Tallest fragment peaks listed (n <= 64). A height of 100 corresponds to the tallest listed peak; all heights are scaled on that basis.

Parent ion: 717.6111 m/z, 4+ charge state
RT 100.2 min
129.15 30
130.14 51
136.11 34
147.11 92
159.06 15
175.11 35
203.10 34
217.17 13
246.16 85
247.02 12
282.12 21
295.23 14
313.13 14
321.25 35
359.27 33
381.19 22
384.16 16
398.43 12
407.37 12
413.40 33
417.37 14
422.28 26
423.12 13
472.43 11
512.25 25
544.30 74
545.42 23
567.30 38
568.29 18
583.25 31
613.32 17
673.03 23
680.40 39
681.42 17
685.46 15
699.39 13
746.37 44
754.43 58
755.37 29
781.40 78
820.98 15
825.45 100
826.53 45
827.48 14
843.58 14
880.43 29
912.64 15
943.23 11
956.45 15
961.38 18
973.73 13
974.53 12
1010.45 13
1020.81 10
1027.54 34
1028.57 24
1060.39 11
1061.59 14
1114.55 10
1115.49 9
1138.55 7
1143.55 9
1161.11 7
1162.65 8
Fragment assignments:
* 825.45 = b8-H2O
* 147.11 = y1
* 246.16 = y2
* 781.40 = y7
* 826.53 = b8-H2O isotope
* 746.37 = b7
* 680.40 = y6
* 567.30 = y5
* 175.11 = a2
* 203.10 = b2
* 1027.54 = y9 or b10
* 136.11 = Imm-Y
* 359.27 = y3
* 583.25 = b6
* 129.15 = y1-H2O
* 880.43 = y8
* 282.12 = b3-H2O
* 568.29 = y5 isotope
* 681.42 = y6 isotope
* 956.45 = b9 or y19++
* 1061.59 = y21++
* 1010.45 = y9-NH3
* 1114.55 = y10
* 1115.49 = y10 isotope
* 1143.55 = y22++
ID: TTPPSVYPLAPGSAAQTNSM[+15.9949]VTLGC[+47.9847]LVK
Assignment confidence: 85%
Molecular formula: C123H203N31O43S2 | Mass error: +2.1 ppm | Share of listed intensity explained: 54% | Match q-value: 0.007 | Residues the ladder does not order: P3-V6, P8-N18, S19-M20, G24-C25

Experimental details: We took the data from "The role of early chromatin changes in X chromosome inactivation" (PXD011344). The sample analysed here came from Mus musculus. Recorded for this sample: strain: TX1072 female embryonic stem cell line or derived clone; material: embryonic stem cell nuclear extract; extract: anti-FLAG immunoprecipitation, on-bead digest. Protease: trypsin. Instrument: Orbitrap Fusion, HCD. Low-resolution MS/MS; allow 0.5 m/z on fragment masses.